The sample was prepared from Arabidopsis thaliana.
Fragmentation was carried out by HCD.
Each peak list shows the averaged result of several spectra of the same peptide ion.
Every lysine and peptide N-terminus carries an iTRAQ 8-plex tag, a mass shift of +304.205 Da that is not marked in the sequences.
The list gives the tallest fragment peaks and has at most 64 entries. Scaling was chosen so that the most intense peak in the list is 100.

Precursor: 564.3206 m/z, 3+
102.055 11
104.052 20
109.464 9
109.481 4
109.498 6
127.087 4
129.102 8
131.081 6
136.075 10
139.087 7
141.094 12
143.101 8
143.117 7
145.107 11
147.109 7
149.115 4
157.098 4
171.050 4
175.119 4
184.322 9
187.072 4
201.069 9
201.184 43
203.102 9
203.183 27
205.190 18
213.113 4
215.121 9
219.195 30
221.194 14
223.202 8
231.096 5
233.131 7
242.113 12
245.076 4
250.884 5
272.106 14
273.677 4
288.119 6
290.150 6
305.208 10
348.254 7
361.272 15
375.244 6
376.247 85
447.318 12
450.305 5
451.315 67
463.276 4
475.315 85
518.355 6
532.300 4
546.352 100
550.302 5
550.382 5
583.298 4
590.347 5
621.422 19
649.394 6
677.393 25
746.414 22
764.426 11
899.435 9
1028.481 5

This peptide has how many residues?
Residues: 10.

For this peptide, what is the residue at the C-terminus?
K, lysine.

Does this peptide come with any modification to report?
None.

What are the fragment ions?
451.315: y1 | 550.382: y2 | 376.247: b1 | 463.276: b2 | 899.435: b6 | 1028.481: b7 | 532.300: b3-H2O | 348.254: a1 | 102.055: immonium E | 136.075: immonium Y | 305.208: intact tag

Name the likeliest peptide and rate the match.
ASSYADELVK
Match probability: 99%
Next best: none

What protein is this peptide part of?
Fructose-bisphosphate aldolase 2, chloroplastic (FBA2, Q944G9), residues 48 to 57.

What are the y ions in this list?
y1 and y2.

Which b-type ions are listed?
b1, b2, b6 and b7.